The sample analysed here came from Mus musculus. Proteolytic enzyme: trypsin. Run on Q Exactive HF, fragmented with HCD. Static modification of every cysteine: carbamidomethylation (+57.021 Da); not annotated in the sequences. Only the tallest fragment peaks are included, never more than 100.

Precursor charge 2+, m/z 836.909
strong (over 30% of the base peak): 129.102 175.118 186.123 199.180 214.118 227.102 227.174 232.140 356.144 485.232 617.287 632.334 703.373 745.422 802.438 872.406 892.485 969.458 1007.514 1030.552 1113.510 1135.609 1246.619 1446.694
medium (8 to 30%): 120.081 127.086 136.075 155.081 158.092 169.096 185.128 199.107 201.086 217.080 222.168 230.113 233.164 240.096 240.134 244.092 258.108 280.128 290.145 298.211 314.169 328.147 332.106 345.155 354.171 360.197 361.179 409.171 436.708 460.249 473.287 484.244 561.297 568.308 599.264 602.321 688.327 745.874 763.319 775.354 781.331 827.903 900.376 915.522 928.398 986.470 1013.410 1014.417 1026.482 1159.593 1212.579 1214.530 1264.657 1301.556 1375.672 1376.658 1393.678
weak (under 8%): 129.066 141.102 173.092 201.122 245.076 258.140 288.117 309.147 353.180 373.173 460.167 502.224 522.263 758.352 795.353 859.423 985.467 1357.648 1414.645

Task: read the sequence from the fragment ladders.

The neutral mass is 1671.803 Da for the 2+ precursor at m/z 836.909.

y series, read from the C-terminus, starting from water plus a proton (19.018):
y1 175.118: +156.100 = R
y2 232.140: +57.022 = G
y3 361.179: +129.039 = E
y4 460.249: +99.070 = V
y5 561.297: +101.048 = T
y6 632.334: +71.037 = A
y7 745.422: +113.088 = L/I
y8 892.485: +147.063 = F
y9 1007.514: +115.029 = D
y10 1135.609: +128.095 = K
y11 1264.657: +129.048 = E
How far from the last y ion to MH+? 408.15 = a stretch of undetermined residues

b series | from N-terminus | start H+ (1.007):
b? 280.128: +279.121 = a stretch of undetermined residues
b? 409.171: +129.043 = E
b? 781.331: +372.160 = a mass that would fit W + W
b? 928.398: +147.067 = F

That gives [279.121]EEKDFLATVEGR; these steps do not settle the rest. Any L could be I.

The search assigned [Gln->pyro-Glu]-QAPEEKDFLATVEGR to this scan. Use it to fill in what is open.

279.121 Da is [Gln->pyro-Glu]-QAP, whose residues add up to 279.122.
Peptide mass: 1671.810 Da (calculated).

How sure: 99%
Fragment matches:
175.118 → y1
232.140 → y2
361.179 → y3
460.249 → y4
561.297 → y5
632.334 → y6
745.422 → y7
892.485 → y8
1007.514 → y9
1135.609 → y10
568.308 → y10^2
1264.657 → y11
1393.678 → y12
745.874 → y13^2
280.128 → b3
409.171 → b4
781.331 → b7
928.398 → b8
158.092 → y1-NH3
1375.672 → y12-H2O
1376.658 → y12-NH3
763.319 → b7-H2O
155.081 → a2
827.903 → prec-H2O^2
356.144 → internal PEE
373.173 → internal EKD
599.264 → internal PEEKD
120.081 → immonium F